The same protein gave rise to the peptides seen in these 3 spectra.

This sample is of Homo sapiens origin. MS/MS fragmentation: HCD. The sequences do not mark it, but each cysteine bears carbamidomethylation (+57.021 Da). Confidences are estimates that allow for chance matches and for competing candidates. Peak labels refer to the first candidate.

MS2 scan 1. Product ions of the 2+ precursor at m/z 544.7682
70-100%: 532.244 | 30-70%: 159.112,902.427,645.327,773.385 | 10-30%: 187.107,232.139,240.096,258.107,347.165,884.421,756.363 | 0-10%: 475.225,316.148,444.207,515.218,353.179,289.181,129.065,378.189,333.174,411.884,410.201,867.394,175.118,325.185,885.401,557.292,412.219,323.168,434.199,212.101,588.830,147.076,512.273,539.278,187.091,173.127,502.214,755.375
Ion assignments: y1 +R (175.118), y2 +G (232.139), y3 +D (347.165), y4 +Q (475.225), y5 +G (532.244), y6 +L (645.327), y6(2+) (323.168), y7 +Q (773.385), y8 +E (902.427), b2 +SV (187.107), b3 +E (316.148), b4 +Q (444.207), b5 +L (557.292), y5-NH3 (515.218), y7-H2O (755.375), y7-NH3 (756.363), y7-H2O(2+) (378.189), y8-H2O (884.421), y8-NH3 (885.401), b5-H2O (539.278), a2 (159.112), EQ-H2O internal (240.096), EQ internal (258.107)
Sequences that fit:
1) SVEQLGQDGR: 99%

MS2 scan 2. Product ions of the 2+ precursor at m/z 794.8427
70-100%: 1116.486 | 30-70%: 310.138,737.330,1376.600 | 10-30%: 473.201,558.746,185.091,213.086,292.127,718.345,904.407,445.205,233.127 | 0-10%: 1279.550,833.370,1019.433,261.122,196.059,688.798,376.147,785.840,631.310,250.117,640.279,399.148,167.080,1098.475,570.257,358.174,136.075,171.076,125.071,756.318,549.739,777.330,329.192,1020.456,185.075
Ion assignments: y3 +GPR (329.192), y7 (631.310), y8 +S (718.345), y9 +D (833.370), y10 +A (904.407), y11 +D (1019.433), y12 +P (1116.486), y12(2+) (558.746), y13 +Y (1279.550), y13(2+) (640.279), y14 +P (1376.600), y14(2+) (688.798), y15(2+) +P (737.330), b2 +DP (213.086), b3 +P (310.138), b4 +Y (473.201), b5 +P (570.257), b7 +DA (756.318), y12-H2O (1098.475), y12-H2O(2+) (549.739), b3-H2O (292.127), a2 (185.091), a4 (445.205), prec-H2O(2+) (785.840), PY-CO internal (233.127), PY internal (261.122), PPY internal (358.174), YPD internal (376.147), PDAD internal (399.148), immonium Y (136.075)
Sequences that fit:
1) DPPYPDADSGSASGPR: 99%

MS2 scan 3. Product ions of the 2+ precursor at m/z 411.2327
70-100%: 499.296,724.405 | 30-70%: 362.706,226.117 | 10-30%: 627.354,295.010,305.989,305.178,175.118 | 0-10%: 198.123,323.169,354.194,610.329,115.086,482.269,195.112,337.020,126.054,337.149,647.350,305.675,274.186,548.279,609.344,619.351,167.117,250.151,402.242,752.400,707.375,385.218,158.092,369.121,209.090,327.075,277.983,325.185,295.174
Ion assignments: y1 +R (175.118), y2 +V (274.186), y3 +Q (402.242), y4 +P (499.296), y4(2+) (250.151), y5 +Q (627.354), y6 +P (724.405), y6(2+) (362.706), b2 +PP (195.112), b3 +Q (323.169), b5 +PQ (548.279), b6 +V (647.350), y1-NH3 (158.092), y3-NH3 (385.218), y4-NH3 (482.269), y5-NH3 (610.329), y6-NH3 (707.375), y6-NH3(2+) (354.194), a2 (167.117), a3 (295.174), a6 (619.351), PQ-CO internal (198.123), PQ internal (226.117), PQV internal (325.185)
Sequences that fit:
1) PPQPQVR: 99%

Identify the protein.
Interleukin-12 receptor subunit beta-1 (IL12RB1, P42701).

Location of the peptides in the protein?
DPPYPDADSGSASGPR (33-48), PPQPQVR (236-242), SVEQLGQDGR (244-253).

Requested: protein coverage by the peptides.
They cover 5% of the protein, 33 of its 662 residues.